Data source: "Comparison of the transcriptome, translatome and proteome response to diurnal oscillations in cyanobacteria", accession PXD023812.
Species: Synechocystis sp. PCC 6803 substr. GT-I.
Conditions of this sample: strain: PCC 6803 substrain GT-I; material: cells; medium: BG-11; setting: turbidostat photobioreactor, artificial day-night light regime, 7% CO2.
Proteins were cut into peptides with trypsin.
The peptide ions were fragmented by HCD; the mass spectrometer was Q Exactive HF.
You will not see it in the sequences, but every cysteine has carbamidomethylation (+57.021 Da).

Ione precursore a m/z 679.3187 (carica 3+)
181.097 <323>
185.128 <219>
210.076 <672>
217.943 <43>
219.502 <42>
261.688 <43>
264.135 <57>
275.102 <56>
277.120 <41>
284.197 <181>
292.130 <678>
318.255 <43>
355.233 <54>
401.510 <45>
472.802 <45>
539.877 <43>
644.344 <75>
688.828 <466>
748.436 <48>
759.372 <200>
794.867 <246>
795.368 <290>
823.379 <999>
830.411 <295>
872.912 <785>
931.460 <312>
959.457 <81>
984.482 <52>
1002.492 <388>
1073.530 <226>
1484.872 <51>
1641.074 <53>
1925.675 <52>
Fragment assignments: [(688.83, "y13++"), (794.87, "y15++"), (823.38, "y16++"), (872.91, "y17++"), (292.13, "b2+"), (959.46, "y8-NH3+"), (275.10, "b2-NH3+"), (264.14, "a2+"), (795.37, "y15++ M+1")]
Interpretation: YQVGPDSAGANPGPACYRR (0.60)
Observed mass: 2034.934 Da
Apparently also in the isolation window: ALVAATADAQAQAR (2+, m/z 678.86): b2+ 185.13, b3+ 284.20, b4+ 355.23, y6+ 644.34, y7+ 759.37, y8+ 830.41, y9+ 931.46, y10+ 1002.49, y11+ 1073.53